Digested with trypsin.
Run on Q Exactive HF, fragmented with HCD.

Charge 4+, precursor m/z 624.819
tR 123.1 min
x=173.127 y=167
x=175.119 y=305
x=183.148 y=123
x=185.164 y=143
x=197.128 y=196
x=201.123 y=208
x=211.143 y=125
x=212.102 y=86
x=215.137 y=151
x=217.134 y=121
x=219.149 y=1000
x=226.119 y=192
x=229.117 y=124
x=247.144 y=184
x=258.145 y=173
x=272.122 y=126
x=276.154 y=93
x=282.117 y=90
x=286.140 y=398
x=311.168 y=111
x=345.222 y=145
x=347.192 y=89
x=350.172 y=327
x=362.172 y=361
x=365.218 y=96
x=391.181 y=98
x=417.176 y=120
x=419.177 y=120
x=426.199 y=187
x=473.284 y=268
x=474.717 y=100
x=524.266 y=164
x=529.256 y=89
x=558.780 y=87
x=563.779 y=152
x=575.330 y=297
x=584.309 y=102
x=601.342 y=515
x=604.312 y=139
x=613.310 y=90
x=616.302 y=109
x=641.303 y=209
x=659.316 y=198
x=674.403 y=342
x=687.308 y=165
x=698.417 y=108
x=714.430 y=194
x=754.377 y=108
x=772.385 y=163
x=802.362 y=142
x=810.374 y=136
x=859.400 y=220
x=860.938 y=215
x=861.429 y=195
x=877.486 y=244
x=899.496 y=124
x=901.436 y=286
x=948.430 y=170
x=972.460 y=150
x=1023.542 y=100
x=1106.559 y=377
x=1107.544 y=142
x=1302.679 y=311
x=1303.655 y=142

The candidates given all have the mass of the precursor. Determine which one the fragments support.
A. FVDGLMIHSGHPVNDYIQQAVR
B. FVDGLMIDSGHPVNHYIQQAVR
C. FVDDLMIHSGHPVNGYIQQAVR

Choice A, FVDGLMIHSGHPVNDYIQQAVR.

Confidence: near certain, 99%
Ion assignments: 175.119 is y1; 219.149 is a2; 247.144 is b2; 272.122 is internal VDG; 286.140 is internal DGL; 345.222 is y3; 362.172 is b3; 419.177 is internal HSGH; 426.199 is internal PVND; 473.284 is y4; 529.256 is b10(2+); 584.309 is y5-NH3; 601.342 is y5; 714.430 is y6; 810.374 is b15(2+); 860.938 is y15(2+); 877.486 is y7; 1106.559 is y9; 1302.679 is y11